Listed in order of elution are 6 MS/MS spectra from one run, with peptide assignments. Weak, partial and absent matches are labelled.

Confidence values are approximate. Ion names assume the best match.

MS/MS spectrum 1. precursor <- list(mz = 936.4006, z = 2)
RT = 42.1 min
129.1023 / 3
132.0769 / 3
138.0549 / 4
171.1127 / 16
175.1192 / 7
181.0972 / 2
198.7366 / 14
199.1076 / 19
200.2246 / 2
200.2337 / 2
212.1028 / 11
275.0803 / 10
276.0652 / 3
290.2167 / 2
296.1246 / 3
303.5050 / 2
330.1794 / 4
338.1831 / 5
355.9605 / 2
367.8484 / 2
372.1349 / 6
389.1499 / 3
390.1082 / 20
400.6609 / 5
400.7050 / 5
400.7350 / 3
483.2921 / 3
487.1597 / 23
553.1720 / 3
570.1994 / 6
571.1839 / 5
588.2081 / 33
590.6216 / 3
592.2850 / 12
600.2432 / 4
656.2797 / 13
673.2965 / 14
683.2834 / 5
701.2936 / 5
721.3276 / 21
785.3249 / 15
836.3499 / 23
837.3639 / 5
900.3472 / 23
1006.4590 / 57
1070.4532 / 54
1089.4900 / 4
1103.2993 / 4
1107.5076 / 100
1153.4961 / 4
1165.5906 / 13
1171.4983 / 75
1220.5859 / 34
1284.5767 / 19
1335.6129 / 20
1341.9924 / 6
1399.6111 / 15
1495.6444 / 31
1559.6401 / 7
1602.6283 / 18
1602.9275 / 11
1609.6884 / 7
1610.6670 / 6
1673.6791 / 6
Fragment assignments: a2 171.11; y1 175.12; b2-18 181.10; b2 199.11; b3-17 296.12; y2 338.18; int. PNC(cam) 372.13; int. C(cam)DI 389.15; int. NC(cam)D 390.11; int. PNC(cam)D 487.16; b5-18 570.20; b5-17 571.18; b5 588.21; y5-64 592.29; int. PNC(cam)DI 600.24; y5 656.28; a6 673.30; b6-18 683.28; b6 701.29; y6-64 721.33; y6 785.32; y7-64 836.35; y7 900.35; y9-64 1006.46; y9 1070.45; y10-64 1107.51; y10-18 1153.50; y10 1171.50; y11-64 1220.59; y11 1284.58; y12-64 1335.61; y12 1399.61; y13-64 1495.64; y13 1559.64; y14-64 1609.69; y14 1673.68
Putative peptide: TPNC(cam)DITGLDEGNM(ox)YR (confidence 99%)

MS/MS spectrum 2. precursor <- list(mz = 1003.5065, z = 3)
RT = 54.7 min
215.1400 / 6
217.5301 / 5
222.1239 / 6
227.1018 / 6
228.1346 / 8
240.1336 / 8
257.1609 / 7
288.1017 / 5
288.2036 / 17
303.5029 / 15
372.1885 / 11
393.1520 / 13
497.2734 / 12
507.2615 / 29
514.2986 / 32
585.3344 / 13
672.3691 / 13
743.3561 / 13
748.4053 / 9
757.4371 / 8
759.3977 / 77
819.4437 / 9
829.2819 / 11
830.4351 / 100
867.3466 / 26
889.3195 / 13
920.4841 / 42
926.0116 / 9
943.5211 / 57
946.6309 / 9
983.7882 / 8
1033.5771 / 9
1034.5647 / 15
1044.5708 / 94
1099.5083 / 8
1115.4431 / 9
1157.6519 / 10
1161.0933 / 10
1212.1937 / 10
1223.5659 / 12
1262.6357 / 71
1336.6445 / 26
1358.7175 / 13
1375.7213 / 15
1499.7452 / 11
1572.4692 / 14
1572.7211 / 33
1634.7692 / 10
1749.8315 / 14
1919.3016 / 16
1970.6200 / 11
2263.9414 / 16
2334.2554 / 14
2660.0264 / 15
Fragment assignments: int. LT 215.14; int. PE 227.10; int. LN 228.13; y2 288.20; y4-17 497.27; y4 514.30; y5 585.33; y6 672.37; y7 759.40; y8 830.44; y9 943.52; y10 1044.57; y11 1157.65; b12 1223.57; b13 1336.64; y13 1358.72
Putative peptide: ISADSHPNSSLNLNAESNLTLASSAPELR (confidence 90%)
From protein: Zinc finger protein, putative (G4LXY5)

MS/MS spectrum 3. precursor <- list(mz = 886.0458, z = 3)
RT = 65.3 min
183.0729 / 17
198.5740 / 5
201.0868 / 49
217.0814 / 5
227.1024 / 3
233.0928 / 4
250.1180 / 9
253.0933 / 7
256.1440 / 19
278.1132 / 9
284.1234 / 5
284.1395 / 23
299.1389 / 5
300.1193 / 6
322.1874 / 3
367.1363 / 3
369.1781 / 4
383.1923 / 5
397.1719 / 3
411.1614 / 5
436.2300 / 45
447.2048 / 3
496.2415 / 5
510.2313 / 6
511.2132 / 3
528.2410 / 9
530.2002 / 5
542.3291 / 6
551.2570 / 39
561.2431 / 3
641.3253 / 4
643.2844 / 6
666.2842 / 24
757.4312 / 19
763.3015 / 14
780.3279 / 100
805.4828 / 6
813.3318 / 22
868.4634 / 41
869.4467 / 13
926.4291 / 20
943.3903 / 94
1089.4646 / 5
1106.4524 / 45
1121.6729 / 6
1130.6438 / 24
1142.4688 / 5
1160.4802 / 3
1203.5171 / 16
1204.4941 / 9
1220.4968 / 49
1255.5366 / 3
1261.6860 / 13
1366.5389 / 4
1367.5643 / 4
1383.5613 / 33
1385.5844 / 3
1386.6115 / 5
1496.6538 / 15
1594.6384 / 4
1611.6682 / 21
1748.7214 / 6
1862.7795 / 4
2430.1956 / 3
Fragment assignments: b2 201.09; int. YN-28 250.12; int. HD 253.09; int. PW-28 256.14; int. YN 278.11; int. PW 284.14; y2 322.19; int. NHD 367.14; y3 436.23; int. PWY 447.20; int. YNHD 530.20; y4 551.26; int. PWYN 561.24; y5 666.28; y6-17 763.30; y6 780.33; int. PWYNHD 813.33; y7 943.39; y8 1106.45; b9-18 1142.47; b9 1160.48; y9 1220.50; y10-17 1366.54; y10 1383.56; y11 1496.65; y12-17 1594.64; y12 1611.67; y13 1748.72; y14 1862.78
Putative peptide: EAFPWYNHDLYNYYNDDNFR (confidence 99%)
From protein: Hypotheticial protein (A0A3Q0KNE2)

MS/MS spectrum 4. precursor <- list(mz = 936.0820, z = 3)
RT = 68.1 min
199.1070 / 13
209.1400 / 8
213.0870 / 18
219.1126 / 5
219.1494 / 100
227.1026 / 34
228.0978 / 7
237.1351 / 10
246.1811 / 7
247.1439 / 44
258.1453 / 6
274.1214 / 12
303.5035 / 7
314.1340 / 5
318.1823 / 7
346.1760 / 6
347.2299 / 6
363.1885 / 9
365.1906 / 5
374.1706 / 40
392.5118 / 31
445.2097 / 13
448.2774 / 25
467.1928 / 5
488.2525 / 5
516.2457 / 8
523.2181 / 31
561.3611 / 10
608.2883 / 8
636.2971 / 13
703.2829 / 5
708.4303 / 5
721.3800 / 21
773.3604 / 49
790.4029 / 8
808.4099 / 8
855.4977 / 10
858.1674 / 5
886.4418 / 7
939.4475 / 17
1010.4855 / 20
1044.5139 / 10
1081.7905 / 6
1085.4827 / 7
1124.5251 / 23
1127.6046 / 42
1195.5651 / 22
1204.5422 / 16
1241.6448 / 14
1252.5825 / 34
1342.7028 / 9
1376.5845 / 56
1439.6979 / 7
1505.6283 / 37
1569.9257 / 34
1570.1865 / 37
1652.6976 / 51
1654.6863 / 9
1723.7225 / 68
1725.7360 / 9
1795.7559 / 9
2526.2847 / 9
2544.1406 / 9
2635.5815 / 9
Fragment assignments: int. PE-28 199.11; int. FA 219.11; a2 219.15; int. PE 227.10; b2 247.14; y2-18 258.15; int. IC(cam) 274.12; b3 318.18; y3 363.19; int. FPE 374.17; int. PEFA 445.21; int. PEFAA 516.25; y4 523.22; y5 636.30; y6 773.36; y7 886.44; y9 1044.51; y10 1204.54; y12 1376.58; y13 1505.63; y14 1652.70; y15 1723.72
Putative peptide: FVASSFPEFAAFEGDC(cam)SALHIC(cam)SEK (confidence 90%)
From protein: NudC domain-containing protein 1 (A0A3Q0KD39)
Probable second peptide in the scan: HVGAGWLSMANAGPDTNGSQFFITTVK [z=3] - b2 237.14; y2 246.18; y3 347.23; b4 365.19; y4 448.28; y5 561.36; b6 608.29; y6 708.43; b7 721.38; b8 808.41; y7 855.50; b9 939.45; b10 1010.49; b11 1124.53; y10 1127.60; b12 1195.57; y11 1241.64; b13 1252.58; y12 1342.70

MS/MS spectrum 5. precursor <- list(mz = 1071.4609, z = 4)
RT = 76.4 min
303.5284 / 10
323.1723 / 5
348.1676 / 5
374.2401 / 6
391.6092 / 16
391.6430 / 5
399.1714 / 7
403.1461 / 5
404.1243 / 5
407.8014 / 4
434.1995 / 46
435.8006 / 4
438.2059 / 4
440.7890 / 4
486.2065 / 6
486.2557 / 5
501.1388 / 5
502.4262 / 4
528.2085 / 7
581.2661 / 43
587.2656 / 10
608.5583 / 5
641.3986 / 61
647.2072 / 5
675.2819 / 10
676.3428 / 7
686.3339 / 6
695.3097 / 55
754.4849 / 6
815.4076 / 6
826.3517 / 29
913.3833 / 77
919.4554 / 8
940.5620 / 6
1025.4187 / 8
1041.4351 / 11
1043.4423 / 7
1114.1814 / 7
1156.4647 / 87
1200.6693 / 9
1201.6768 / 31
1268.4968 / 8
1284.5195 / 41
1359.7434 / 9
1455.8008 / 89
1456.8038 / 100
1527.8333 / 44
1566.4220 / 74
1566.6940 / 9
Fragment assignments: int. FLL 374.24; b4-18 399.17; int. C(cam)DQ 404.12; y4 434.20; b5-18 528.21; y5 581.27; b6-18 675.28; y6 695.31; y7 826.35; y8 913.38; b8 919.46; y9 1041.44; y10 1156.46; y11 1284.52
Putative peptide: EGVMEFLLVNHPLDC(cam)PIC(cam)DQGGEC(cam)DLQDQSMNFGSDR (confidence 90%)
From protein: NADH-ubiquinone oxidoreductase 75 kDa subunit, mitochondrial (A0A3Q0KEP5)

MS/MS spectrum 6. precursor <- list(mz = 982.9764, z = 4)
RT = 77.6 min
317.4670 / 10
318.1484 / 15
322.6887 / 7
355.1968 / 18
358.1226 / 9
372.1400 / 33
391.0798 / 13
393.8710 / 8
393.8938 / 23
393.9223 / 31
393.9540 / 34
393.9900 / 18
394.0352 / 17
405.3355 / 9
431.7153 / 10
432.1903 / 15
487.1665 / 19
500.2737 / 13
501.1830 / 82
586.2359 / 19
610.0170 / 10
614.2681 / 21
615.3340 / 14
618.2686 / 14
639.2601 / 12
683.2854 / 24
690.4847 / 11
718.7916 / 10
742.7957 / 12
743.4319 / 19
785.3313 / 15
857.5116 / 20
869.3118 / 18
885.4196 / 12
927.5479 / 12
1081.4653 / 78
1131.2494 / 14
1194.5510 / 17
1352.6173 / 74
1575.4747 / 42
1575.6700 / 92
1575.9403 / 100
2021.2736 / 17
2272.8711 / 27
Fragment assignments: b3 318.15; y3-18 355.20; b4 432.19; y5 615.33; b5 618.27; y6 743.43; y8 927.55
Putative peptide: M(ox)IGNWEAAYQDLQTSLKLDYTDDANEAIKEIEPK (confidence 60%)

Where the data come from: The sample is from Schistosoma mansoni. Experimental condition: material: esophageal fragment; time: adult, 45 days after mouse infection. Digest: trypsin.